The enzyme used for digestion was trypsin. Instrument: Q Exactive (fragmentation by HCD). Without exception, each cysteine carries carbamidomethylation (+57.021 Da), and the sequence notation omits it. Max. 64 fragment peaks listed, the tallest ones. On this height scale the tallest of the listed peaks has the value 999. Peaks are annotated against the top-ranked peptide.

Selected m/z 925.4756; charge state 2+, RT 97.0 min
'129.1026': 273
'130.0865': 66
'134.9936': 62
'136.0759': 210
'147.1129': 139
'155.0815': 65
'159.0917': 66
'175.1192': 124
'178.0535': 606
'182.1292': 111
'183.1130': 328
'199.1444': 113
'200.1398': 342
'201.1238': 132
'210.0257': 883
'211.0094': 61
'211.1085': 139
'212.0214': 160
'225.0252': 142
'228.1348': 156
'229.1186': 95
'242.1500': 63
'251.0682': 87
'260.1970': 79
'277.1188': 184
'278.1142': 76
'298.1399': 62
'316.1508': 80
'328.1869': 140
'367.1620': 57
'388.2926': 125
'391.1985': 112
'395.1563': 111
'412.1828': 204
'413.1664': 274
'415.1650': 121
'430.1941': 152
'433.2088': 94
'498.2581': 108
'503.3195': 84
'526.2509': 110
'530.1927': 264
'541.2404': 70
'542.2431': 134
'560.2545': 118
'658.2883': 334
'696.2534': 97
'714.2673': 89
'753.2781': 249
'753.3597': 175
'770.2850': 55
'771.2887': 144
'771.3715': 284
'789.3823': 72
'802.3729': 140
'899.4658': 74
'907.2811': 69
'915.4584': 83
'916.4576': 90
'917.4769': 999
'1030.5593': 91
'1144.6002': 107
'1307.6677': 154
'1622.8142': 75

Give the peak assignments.
129.1026 (y1-H2O); 130.0865 (y1-NH3); 136.0759 (Y immonium); 147.1129 (y1); 200.1398 (a2); 211.1085 (b2-NH3); 228.1348 (b2); 260.1970 (y2); 298.1399 (b3-NH3); 316.1508 (internal SDI); 388.2926 (y3); 391.1985 (internal IYN); 412.1828 (b4-H2O); 413.1664 (b4-NH3); 415.1650 (internal PGME); 430.1941 (b4); 503.3195 (y4); 526.2509 (b5-NH3); 530.1927 (internal PGMED); 658.2883 (internal PGMEDK); 802.3729 (b7-H2O); 899.4658 (y8-H2O); 915.4584 (b8-H2O); 916.4576 (b8-H2O iso1); 917.4769 (y8); 1030.5593 (y9); 1144.6002 (y10); 1307.6677 (y11); 1622.8142 (y14)

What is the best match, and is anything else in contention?
QVSDIYNIPGMEDKLK - 0.99

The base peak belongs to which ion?
m/z 917.4769 is assigned as y8, that is, the last 8 residues (PGMEDKLK), charge 1+.

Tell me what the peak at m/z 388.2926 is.
At m/z 388.2926 the ion is y3, which denotes the last 3 residues (KLK), charge 1+.

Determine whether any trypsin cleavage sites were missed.
1; cleavage was missed after K14.

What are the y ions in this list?
y1, y2, y3, y4, y8, y9, y10, y11 and y14.